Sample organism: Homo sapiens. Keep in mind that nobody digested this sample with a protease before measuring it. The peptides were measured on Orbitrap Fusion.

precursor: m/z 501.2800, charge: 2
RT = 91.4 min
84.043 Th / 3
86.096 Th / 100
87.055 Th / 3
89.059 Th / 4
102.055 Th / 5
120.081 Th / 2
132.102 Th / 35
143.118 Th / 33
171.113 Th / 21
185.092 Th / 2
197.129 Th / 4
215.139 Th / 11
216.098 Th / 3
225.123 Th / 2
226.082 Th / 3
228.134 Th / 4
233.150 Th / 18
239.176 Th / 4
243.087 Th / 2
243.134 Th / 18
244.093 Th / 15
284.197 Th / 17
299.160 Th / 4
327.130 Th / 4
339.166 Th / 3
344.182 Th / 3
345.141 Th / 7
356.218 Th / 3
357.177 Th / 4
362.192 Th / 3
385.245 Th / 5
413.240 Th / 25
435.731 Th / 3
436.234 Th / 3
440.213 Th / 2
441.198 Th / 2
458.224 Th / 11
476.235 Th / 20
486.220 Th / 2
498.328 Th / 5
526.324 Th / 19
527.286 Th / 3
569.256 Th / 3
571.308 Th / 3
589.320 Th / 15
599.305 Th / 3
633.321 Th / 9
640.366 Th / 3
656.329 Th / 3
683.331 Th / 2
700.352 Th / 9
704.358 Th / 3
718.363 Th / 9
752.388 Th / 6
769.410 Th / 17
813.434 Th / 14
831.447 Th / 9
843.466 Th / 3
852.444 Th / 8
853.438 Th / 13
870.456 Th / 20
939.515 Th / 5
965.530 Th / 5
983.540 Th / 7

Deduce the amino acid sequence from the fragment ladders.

Precursor m/z 501.2800, charge 2+, neutral mass 1000.545 Da.

We read the y series from the C-terminus, starting from water plus a proton (19.018):
y1 132.102: +113.084 = L/I
y2 233.150: +101.048 = T
y3 362.192: +129.042 = E
y4 476.235: +114.043 = N
y5 589.320: +113.085 = L/I
y6 718.363: +129.043 = E
y7 831.447: +113.084 = L/I
From the end of the y ladder to the whole peptide (MH+): 170.11 = tentatively A + V, or G + L/I, order unknown

Reading the b ions from the N-terminus, with a proton (1.007) as the start:
b2 171.113: +170.106 = tentatively A + V, or G + L/I, order unknown
b3 284.197: +113.084 = L/I
b4 413.240: +129.043 = E
b5 526.324: +113.084 = L/I
b6 640.366: +114.042 = N
b7 769.410: +129.044 = E
b8 870.456: +101.046 = T
(MH+ - H2O) less the final b ion: 113.09 = L/I

The steps fix <gap 170.106>LELNETL, where a mass stands for residues that they leave open. Read L as L or I.

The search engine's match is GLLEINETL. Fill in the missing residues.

GL accounts for the 170.106 gap (calc. 170.106).
Calculated mass 1000.544 Da; observed 1000.545 Da.

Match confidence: 0.99
Peak assignments: {"Imm-E-H2O": 84.043, "Imm-L/I": 86.096, "Imm-N": 87.055, "Imm-E": 102.055, "y1": 132.102, "a2": 143.118, "b2": 171.113, "y2-H2O": 215.139, "NE-CO internal": 216.098, "LE-H2O internal": 225.123, "NE-H2O internal": 226.082, "IN internal": 228.134, "y2": 233.150, "LE internal": 243.134, "NE internal": 244.093, "b3": 284.197, "NET-H2O internal": 327.130, "EIN-H2O internal": 339.166, "y3-H2O": 344.182, "NET internal": 345.141, "LLE internal": 356.218, "EIN internal": 357.177, "y3": 362.192, "a4": 385.245, "b4": 413.240, "y4-H2O": 458.224, "y4": 476.235, "EINE internal": 486.220, "a5": 498.328, "b5": 526.324, "y5-H2O": 571.308, "y5": 589.320, "b6": 640.366, "y6-H2O": 700.352, "y6": 718.363, "b7-NH3": 752.388, "b7": 769.410, "y7-H2O": 813.434, "y7": 831.447, "b8-H2O": 852.444, "b8-NH3": 853.438, "b8": 870.456}